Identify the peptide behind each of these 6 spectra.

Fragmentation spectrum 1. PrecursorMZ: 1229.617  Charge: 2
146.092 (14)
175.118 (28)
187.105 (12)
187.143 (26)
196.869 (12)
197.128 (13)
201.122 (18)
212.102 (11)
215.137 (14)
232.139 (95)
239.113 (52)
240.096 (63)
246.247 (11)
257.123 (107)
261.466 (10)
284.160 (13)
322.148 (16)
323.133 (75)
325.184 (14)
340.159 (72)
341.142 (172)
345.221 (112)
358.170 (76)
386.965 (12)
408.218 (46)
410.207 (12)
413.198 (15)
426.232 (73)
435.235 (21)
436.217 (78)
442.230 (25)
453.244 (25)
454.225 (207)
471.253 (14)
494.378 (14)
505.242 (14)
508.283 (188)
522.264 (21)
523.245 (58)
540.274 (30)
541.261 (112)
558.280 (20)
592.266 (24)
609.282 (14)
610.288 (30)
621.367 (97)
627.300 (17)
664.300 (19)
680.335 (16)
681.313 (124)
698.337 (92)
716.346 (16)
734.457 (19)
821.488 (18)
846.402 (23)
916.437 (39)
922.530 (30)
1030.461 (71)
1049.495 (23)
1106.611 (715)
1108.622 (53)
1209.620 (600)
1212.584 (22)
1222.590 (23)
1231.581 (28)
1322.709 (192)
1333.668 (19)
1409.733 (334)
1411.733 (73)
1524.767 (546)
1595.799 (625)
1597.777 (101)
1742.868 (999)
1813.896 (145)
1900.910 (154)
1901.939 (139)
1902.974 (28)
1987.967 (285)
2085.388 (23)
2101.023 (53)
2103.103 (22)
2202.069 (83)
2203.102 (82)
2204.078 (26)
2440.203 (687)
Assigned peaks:
| m/z | ion |
|---|---|
| 175.12 | y1 |
| 232.14 | y2 |
| 345.22 | y3 |
| 508.28 | y4 |
| 621.37 | y5 |
| 734.46 | y6 |
| 821.49 | y7 |
| 922.53 | y8 |
| 1106.61 | y10 |
| 1209.62 | y11 |
| 1322.71 | y12 |
| 1409.73 | y13 |
| 1524.77 | y14 |
| 1595.80 | y15 |
| 1742.87 | y16 |
| 1813.90 | y17 |
| 1900.91 | y18 |
| 1987.97 | y19 |
| 2101.02 | y20 |
| 2202.07 | y21 |
| 257.12 | b2 |
| 358.17 | b3 |
| 471.25 | b4 |
| 558.28 | b5 |
| 716.35 | b7 |
| 1049.50 | b10 |
| 239.11 | b2-H2O |
| 240.10 | b2-NH3 |
| 340.16 | b3-H2O |
| 341.14 | b3-NH3 |
| 453.24 | b4-H2O |
| 454.23 | b4-NH3 |
| 540.27 | b5-H2O |
| 541.26 | b5-NH3 |
| 627.30 | b6-H2O |
| 698.34 | b7-H2O |
| 846.40 | b8-NH3 |
| 916.44 | b9-H2O |
| 1231.58 | b12-H2O |
| 187.14 | int(TL-CO) |
| 197.13 | int(TL-H2O) |
| 201.12 | int(LS) |
| 215.14 | int(TL) |
Possible peptides:
- QQTLSSAFADSLCPSTSLLYLGR [almost certain]
Modified residues: none | Precursor neutral mass: 2457.219 Da | Order not fixed by the main ion series: P14-S15

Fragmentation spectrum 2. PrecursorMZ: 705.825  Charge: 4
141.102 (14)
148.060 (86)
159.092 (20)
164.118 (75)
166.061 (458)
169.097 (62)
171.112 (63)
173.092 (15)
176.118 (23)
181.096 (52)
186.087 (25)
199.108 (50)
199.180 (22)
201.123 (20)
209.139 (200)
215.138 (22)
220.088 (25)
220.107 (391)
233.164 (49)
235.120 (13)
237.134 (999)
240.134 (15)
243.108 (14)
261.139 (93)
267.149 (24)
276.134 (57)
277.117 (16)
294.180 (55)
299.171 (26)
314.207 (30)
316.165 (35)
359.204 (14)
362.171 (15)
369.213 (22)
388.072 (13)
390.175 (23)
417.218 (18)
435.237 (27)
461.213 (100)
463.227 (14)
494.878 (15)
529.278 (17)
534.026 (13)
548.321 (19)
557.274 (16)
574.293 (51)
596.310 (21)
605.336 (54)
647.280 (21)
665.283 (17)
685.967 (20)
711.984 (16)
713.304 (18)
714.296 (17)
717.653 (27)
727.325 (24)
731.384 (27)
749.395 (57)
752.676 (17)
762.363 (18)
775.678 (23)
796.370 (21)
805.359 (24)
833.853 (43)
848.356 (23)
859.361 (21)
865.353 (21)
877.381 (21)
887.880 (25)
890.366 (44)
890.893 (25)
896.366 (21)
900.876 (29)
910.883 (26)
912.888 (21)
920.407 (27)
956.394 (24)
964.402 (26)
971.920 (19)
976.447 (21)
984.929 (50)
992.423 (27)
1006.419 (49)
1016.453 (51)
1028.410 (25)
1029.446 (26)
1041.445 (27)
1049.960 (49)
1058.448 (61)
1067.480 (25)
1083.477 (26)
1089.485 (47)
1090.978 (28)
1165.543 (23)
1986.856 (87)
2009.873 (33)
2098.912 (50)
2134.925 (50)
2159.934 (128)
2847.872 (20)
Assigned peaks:
| m/z | ion |
|---|---|
| 201.12 | b2 |
| 548.32 | b5 |
| 976.45 | b18^2+ |
| 2098.91 | b19 |
| 1049.96 | b19^2+ |
| 805.36 | b22^3+ |
| 1041.45 | b19-NH3^2+ |
Possible peptides:
- ISPLHSSDFCPTNCHVNVM(ox)EVSYPK [highly likely]
Modified residues: oxidation on M19 | Precursor neutral mass: 2819.271 Da | Order not fixed by the main ion series: I1-S2, P3-H5, S6-V18, E20-S22, Y23-K25

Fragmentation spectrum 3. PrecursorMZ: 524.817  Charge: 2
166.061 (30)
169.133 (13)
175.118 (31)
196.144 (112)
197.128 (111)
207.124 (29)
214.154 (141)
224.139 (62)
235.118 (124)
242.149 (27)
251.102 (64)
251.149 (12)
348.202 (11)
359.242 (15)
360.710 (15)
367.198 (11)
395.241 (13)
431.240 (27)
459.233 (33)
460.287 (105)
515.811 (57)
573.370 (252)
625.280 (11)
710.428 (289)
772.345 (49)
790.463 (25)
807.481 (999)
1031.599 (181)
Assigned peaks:
| m/z | ion |
|---|---|
| 175.12 | y1 |
| 359.24 | y3 |
| 460.29 | y4 |
| 573.37 | y5 |
| 710.43 | y6 |
| 807.48 | y7 |
| 242.15 | b2 |
| 395.24 | y7-H2O^2+ |
| 224.14 | b2-H2O |
| 459.23 | b4-NH3 |
| 214.15 | a2 |
| 515.81 | parent-H2O^2+ |
| 207.12 | int(PH-CO) |
| 235.12 | int(PH) |
| 251.15 | int(HL) |
| 348.20 | int(LPH) |
Possible peptides:
- QLPHLTLAR [almost certain]
Modified residues: none | Precursor neutral mass: 1047.619 Da | Order not fixed by the main ion series: Q1-L2, L7-A8

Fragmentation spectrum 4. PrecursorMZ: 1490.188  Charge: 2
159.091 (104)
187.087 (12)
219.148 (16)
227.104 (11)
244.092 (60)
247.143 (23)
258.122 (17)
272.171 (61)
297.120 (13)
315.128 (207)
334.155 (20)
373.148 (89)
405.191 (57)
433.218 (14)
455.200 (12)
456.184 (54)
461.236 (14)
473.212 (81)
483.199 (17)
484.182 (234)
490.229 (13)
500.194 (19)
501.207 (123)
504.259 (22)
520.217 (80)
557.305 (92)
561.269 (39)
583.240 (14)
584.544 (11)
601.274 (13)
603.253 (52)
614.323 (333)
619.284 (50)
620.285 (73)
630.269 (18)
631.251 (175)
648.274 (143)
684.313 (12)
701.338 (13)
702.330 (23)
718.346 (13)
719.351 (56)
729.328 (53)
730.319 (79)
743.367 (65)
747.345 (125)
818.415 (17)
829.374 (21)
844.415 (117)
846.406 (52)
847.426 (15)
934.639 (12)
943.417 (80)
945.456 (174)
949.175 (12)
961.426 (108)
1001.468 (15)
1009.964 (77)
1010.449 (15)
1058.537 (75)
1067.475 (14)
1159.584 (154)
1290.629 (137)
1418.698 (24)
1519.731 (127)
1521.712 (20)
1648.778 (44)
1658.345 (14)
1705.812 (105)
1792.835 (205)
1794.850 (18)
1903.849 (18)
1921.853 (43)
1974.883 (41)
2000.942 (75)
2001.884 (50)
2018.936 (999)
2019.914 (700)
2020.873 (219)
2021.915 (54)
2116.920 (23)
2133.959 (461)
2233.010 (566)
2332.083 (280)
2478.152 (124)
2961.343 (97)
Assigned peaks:
| m/z | ion |
|---|---|
| 272.17 | y2 |
| 557.31 | y5 |
| 614.32 | y6 |
| 743.37 | y7 |
| 844.42 | y8 |
| 945.46 | y9 |
| 1058.54 | y10 |
| 1159.58 | y11 |
| 1290.63 | y12 |
| 1418.70 | y13 |
| 1519.73 | y14 |
| 1648.78 | y15 |
| 1705.81 | y16 |
| 1792.84 | y17 |
| 2018.94 | y19 |
| 1009.96 | y19^2+ |
| 2133.96 | y20 |
| 1067.48 | y20^2+ |
| 2233.01 | y21 |
| 2332.08 | y22 |
| 244.09 | b2 |
| 315.13 | b3 |
| 501.21 | b4 |
| 648.27 | b5 |
| 747.35 | b6 |
| 846.41 | b7 |
| 961.43 | b8 |
| 1921.85 | b17 |
| 701.34 | y13-NH3^2+ |
| 2000.94 | y19-H2O |
| 2001.88 | y19-NH3 |
| 1001.47 | y19-NH3^2+ |
| 2116.92 | y20-NH3 |
| 297.12 | b3-H2O |
| 483.20 | b4-H2O |
| 484.18 | b4-NH3 |
| 630.27 | b5-H2O |
| 631.25 | b5-NH3 |
| 729.33 | b6-H2O |
| 730.32 | b6-NH3 |
| 829.37 | b7-NH3 |
| 943.42 | b8-H2O |
| 473.21 | a4 |
| 719.35 | a6 |
| 818.42 | a7 |
| 219.15 | int(FV-CO) |
| 227.10 | int(PE) |
| 247.14 | int(FV) |
| 258.12 | int(AW) |
| 334.16 | int(WF) |
| 373.15 | int(DAW) |
| 405.19 | int(AWF) |
| 433.22 | int(WFV) |
| 461.24 | int(FVVD) |
| 500.19 | int(PESGE) |
| 504.26 | int(AWFV) |
| 520.22 | int(DAWF) |
| 159.09 | W immonium |
Possible peptides:
- QDAWFVVDPESGETQMTLTTEGPSTPR [almost certain]
Modified residues: none | Precursor neutral mass: 2978.361 Da | Order not fixed by the main ion series: Q1-D2, P9-E10, P23-T25, P26-R27

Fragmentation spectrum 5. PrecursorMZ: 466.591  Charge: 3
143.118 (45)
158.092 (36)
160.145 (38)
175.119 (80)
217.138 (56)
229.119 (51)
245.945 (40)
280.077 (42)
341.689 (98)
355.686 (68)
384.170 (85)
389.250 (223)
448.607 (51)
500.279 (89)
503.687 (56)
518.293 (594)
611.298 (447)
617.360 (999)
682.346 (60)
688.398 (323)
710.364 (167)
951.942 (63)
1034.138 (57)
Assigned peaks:
| m/z | ion |
|---|---|
| 175.12 | y1 |
| 389.25 | y3 |
| 518.29 | y4 |
| 617.36 | y5 |
| 688.40 | y6 |
| 384.17 | b3 |
| 611.30 | b5 |
| 710.36 | b6 |
| 355.69 | b6^2+ |
| 158.09 | y1-NH3 |
| 500.28 | y4-H2O |
| 229.12 | int(VE) |
Possible peptides:
- VM(ox)HINVAVETLR [almost certain]
Modified residues: oxidation on M2 | Precursor neutral mass: 1396.751 Da | Order not fixed by the main ion series: V1-H3, I4-N5, T10-L11

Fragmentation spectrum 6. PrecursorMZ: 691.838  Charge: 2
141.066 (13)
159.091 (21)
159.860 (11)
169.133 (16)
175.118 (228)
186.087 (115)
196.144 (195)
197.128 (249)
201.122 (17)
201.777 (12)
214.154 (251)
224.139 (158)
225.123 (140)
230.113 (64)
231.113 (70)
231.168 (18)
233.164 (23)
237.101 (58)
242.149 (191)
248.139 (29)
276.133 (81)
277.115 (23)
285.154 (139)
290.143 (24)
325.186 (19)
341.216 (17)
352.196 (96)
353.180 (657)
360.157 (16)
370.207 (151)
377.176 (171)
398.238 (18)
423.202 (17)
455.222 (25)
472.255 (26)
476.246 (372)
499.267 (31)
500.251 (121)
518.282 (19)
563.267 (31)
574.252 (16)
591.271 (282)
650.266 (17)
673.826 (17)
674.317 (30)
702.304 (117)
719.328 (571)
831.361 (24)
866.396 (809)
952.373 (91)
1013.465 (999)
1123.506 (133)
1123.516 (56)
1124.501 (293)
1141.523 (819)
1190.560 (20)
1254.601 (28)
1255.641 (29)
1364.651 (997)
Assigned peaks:
| m/z | ion |
|---|---|
| 175.12 | y1 |
| 290.14 | y2 |
| 377.18 | y3 |
| 476.25 | y4 |
| 591.27 | y5 |
| 719.33 | y6 |
| 866.40 | y7 |
| 1013.47 | y8 |
| 1141.52 | y9 |
| 1254.60 | y10 |
| 242.15 | b2 |
| 370.21 | b3 |
| 702.30 | y6-NH3 |
| 1123.52 | y9-H2O |
| 1124.50 | y9-NH3 |
| 224.14 | b2-H2O |
| 225.12 | b2-NH3 |
| 352.20 | b3-H2O |
| 353.18 | b3-NH3 |
| 499.27 | b4-H2O |
| 500.25 | b4-NH3 |
| 214.15 | a2 |
| 248.14 | int(QF-CO) |
| 276.13 | int(QF) |
| 423.20 | int(QFF) |
Possible peptides:
- QLQFFQDVSDR [almost certain]
Modified residues: none | Precursor neutral mass: 1381.661 Da | Order not fixed by the main ion series: none

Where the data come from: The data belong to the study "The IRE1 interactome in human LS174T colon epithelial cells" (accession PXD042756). organism=Homo sapiens. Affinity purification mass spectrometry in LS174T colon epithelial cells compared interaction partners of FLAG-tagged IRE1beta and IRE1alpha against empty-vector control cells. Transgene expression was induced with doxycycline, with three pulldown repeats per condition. The enzyme used for digestion was trypsin. Mass spectrometer: Q Exactive. Multiply charged fragments may be listed at their singly charged m/z, since the data were charge-deconvoluted.